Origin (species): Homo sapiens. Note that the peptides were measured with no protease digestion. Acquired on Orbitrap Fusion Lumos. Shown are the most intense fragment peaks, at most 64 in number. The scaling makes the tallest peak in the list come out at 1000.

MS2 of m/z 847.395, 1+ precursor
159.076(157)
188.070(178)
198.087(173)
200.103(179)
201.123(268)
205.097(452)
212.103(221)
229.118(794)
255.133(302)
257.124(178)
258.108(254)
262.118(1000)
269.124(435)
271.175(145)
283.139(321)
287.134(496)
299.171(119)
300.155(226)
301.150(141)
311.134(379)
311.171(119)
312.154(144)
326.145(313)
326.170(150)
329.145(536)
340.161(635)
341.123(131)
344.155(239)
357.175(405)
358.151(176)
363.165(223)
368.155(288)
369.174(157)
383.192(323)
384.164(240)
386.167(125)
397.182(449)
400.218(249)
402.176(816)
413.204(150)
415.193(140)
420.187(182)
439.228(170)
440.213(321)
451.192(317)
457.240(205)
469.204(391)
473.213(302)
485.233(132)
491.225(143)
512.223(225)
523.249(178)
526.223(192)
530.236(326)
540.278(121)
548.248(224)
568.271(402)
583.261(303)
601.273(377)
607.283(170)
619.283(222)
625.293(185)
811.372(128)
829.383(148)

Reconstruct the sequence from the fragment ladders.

The precursor m/z of 847.395 at charge 1+ translates to a neutral mass of 846.388 Da.

Stepping through the y ions from the C-terminus, beginning from water plus a proton (19.018):
y1 205.097: +186.079 = W
y2 262.118: +57.021 = G
y3 363.165: +101.047 = T
y4 420.187: +57.022 = G
y5 491.225: +71.038 = A
y6 548.248: +57.023 = G
y7 619.283: +71.035 = A
The gap from the last y ion to the whole peptide (MH+) is 228.11, which corresponds to perhaps D + L/I, or E + V, or M + P (order unknown)

Starting from a proton (1.007), the b series reads from the N-terminus:
b2 229.118: +228.111 = perhaps D + L/I, or E + V, or M + P (order unknown)
b3 300.155: +71.037 = A
b4 357.175: +57.020 = G
b? 485.233: +128.058 = perhaps Q, or A + G (order unknown)
Last b ion to MH+ minus water: 344.15 = an unassigned stretch

So far the sequence reads <gap 228.111>AGAGTGW, with masses in place of the unread parts.

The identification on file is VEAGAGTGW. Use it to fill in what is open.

VE weighs 228.111, for the gap of 228.111.
The peptide's calculated mass is 846.387 Da.

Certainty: 99%
Peaks accounted for: 200.10 int(AGA) | 201.12 a2 | 205.10 y1 | 229.12 b2 | 257.12 int(AGAG) | 258.11 int(EAG) | 262.12 y2 | 287.13 int(GAGT) | 300.16 b3 | 329.15 int(EAGA) | 357.18 b4 | 363.17 y3 | 402.18 y4-H2O | 420.19 y4 | 457.24 a6 | 473.21 y5-H2O | 485.23 b6 | 491.23 y5 | 530.24 y6-H2O | 548.25 y6 | 568.27 b7-H2O | 601.27 y7-H2O | 619.28 y7 | 625.29 b8-H2O | 829.38 precursor-H2O